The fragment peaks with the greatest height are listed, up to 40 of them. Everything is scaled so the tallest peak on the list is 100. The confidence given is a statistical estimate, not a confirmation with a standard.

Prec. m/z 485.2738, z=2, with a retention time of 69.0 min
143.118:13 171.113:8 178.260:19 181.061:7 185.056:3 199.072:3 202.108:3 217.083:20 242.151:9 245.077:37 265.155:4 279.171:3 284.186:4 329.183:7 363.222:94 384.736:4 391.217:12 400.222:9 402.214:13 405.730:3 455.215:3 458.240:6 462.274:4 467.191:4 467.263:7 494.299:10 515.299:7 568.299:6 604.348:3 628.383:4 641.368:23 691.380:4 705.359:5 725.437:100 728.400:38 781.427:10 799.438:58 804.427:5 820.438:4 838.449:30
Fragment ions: 143.12 is a2, 171.11 is b2, 242.15 is b3, 279.17 is y2, 329.18 is b4, 391.22 is y7-H2O^2, 400.22 is y7^2, 458.24 is b5-H2O, 494.30 is y4, 604.35 is b6, 641.37 is y5, 691.38 is b7, 728.40 is y6, 781.43 is y7-H2O, 799.44 is y7, 820.44 is b8-H2O, 838.45 is b8
Top hit: GLASFKSFL, probability 0.99
PTMs: none
Monoisotopic mass: 968.5331 Da
Error: -0.1 ppm
Share of listed intensity explained: 41%
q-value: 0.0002
Order taken from the database: G1-L2

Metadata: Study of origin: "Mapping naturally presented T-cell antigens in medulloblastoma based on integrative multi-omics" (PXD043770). Sample from Homo sapiens. The sample: material: brain tumor tissue; clinical group: medulloblastoma; extract: HLA class I immunoprecipitation (W6/32). The workflow contained no protease digestion step. Spectra were recorded on Orbitrap Fusion Lumos using CID fragmentation.